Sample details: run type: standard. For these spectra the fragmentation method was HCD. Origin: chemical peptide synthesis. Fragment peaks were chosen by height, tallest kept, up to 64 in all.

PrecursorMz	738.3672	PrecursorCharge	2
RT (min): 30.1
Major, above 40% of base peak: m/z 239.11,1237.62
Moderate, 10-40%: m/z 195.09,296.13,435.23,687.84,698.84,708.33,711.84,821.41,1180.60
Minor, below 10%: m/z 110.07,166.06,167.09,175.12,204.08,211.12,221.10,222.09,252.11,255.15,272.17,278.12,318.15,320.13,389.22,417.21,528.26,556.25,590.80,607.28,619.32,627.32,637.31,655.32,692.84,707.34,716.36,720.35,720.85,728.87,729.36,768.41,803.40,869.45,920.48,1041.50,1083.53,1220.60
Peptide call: THGPYVITGDYPR (confidence 99%)
Error: -0.4 ppm | Intensity explained: 83% | Order taken from the database: P4-Y5, G9-D10
Fragment annotation: y11 (1237.62), b2 (239.11), y10 (1180.60), b3 (296.13), y12^2 (687.84), y7 (821.41), y3 (435.23), internal HG (195.09), y6 (708.33), precursor-H2O^2 (729.36), y8 (920.48), b10 (1041.50), b6 (655.32), a2 (211.12), internal HG-CO (167.09), y5 (607.28), b3-H2O (278.12), b7 (768.41), y11^2 (619.32), internal GPYV (417.21), immonium H (110.07), internal GPY (318.15), y2 (272.17), y1 (175.12), b5 (556.25), a6 (627.32), b2-H2O (221.10), y2-NH3 (255.15), b6-H2O (637.31), y11-NH3 (1220.60), b8 (869.45), y10^2 (590.80), y7-H2O (803.40)